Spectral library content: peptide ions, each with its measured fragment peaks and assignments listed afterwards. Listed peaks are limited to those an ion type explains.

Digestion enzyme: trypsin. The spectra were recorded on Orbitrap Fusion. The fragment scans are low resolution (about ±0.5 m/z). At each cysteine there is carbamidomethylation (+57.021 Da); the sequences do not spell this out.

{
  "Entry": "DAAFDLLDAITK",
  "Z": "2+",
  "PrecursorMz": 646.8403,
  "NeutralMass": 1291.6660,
  "peak_list": [[248.3,20,"y2"],[258.2,32,"b3"],[405.3,24,"b4"],[547.5,71,"y5"],[548.4,19,"y5 isotope"],[633.3,62,"b6"],[637.9,89,"parent-H2O++"],[660.4,68,"y6"],[661.5,22,"y6 isotope"],[746.5,65,"b7"],[747.4,24,"b7 isotope"],[773.5,35,"y7"],[861.5,19,"b8"],[888.6,100,"y8"],[889.6,46,"y8 isotope"],[1035.7,85,"y9"],[1036.7,54,"y9 isotope"],[1045.6,30,"b10"],[1106.7,28,"y10"],[1107.8,20,"y10 isotope"]]
}
ID confidence: 99%

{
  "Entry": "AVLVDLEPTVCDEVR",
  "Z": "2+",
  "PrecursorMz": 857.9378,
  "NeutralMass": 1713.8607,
  "peak_list": [[611.5,8,"b6"],[678.5,13,"y5"],[740.6,45,"b7"],[741.6,9,"b7 isotope"],[773.0,7,"y13++"],[822.6,8,"y14++"],[837.5,11,"b8"],[849.1,9,"parent-H2O++"],[975.7,100,"y8"],[976.7,34,"y8 isotope"],[1037.8,8,"b10"],[1104.7,23,"y9"],[1105.7,9,"y9 isotope"],[1217.9,8,"y10"],[1332.9,14,"y11"],[1333.8,6,"y11 isotope"]]
}
ID confidence: 99%